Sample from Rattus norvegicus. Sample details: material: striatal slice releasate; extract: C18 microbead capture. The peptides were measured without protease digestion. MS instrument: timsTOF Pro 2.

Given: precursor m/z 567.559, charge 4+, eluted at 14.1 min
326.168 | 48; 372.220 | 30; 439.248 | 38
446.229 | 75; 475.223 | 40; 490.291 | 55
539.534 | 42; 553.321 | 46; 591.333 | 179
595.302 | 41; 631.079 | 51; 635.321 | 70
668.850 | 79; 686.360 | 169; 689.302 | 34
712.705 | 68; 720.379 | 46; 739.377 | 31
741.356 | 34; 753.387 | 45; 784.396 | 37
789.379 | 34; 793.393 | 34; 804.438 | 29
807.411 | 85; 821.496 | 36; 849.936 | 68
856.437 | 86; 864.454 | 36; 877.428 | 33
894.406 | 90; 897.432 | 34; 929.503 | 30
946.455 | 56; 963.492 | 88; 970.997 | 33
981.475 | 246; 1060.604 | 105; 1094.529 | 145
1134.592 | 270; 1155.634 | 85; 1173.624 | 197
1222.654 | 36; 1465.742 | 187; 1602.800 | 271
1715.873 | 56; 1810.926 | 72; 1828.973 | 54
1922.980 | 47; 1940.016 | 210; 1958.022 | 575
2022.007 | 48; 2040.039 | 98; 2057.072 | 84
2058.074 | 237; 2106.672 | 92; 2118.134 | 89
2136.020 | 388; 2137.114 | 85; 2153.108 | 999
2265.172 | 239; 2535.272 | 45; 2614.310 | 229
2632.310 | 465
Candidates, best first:
- LPVELLHENKLSSSETKNTK (prob. 0.99)
Modifications: none
Chemical formula: C98H167N27O34
Calculated mass: 2266.2169 Da
Bond coverage: 14 of 19
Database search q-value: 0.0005
Protein match: Reticulon-3 (Rtn3, Q6RJR6)
Protein positions: 615-634
Taxon: Rattus norvegicus
Observed mass: 2266.207 Da
Fragment ions: 490.291 (y(4)+), 591.333 (y(5)+), 720.379 (y(6)+), 807.411 (y(7)+), 981.475 (y(9)+), 1094.529 (y(10)+), 1222.654 (y(11)+), 668.850 (y(12)++), 446.229 (y(12)+++), 1465.742 (y(13)+), 1602.800 (y(14)+), 1715.873 (y(15)+), 1828.973 (y(16)+), 1958.022 (y(17)+), 2057.072 (y(18)+), 686.360 (y(18)+++), 439.248 (b(4)+), 1173.624 (b(10)+), 789.379 (y(7)-H2O+), 877.428 (y(8)-NH3+), 963.492 (y(9)-H2O+), 793.393 (y(14)-NH3++), 849.936 (y(15)-NH3++), 1810.926 (y(16)-H2O+), 1940.016 (y(17)-H2O+), 970.997 (y(17)-NH3++), 2040.039 (y(18)-NH3+), 2137.114 (y(19)-NH3+), 1155.634 (b(10)-H2O+), 326.168 (int(PVE))